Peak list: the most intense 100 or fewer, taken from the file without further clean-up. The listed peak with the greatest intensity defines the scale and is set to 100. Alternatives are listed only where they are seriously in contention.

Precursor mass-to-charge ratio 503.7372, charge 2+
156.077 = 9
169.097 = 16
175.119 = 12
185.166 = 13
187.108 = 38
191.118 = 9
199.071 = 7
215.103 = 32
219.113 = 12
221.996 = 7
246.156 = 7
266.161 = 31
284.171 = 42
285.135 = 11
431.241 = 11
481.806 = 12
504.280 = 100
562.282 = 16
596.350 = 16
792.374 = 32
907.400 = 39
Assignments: [(284.171, "y2 +HK"), (431.241, "y3 +F"), (562.282, "y4 +M"), (792.374, "y6 +TE"), (907.400, "y7 +D"), (215.103, "b2 +VD"), (266.161, "y2-H2O"), (187.108, "a2"), (285.135, "int(FH)")]
Best candidate: VDTEMFHK
Estimated confidence: 99%
Modifications: none
Elemental formula: C44H67N11O14S
Monoisotopic mass: 1005.4590 Da
Precursor error: +0.9 ppm
Cleavages seen: 5 of 7
Protein's organism: Pseudomonas aeruginosa
Observed mass: 1005.460 Da
Order not fixed by the main ion series: T3-E4, H7-K8

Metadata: The analysed material came from Pseudomonas aeruginosa PAO1. Sample conditions: material: cells; medium: M9 minimal medium; time: 16 h (mid-log phase). Proteins were digested with trypsin. Data acquired on Q Exactive.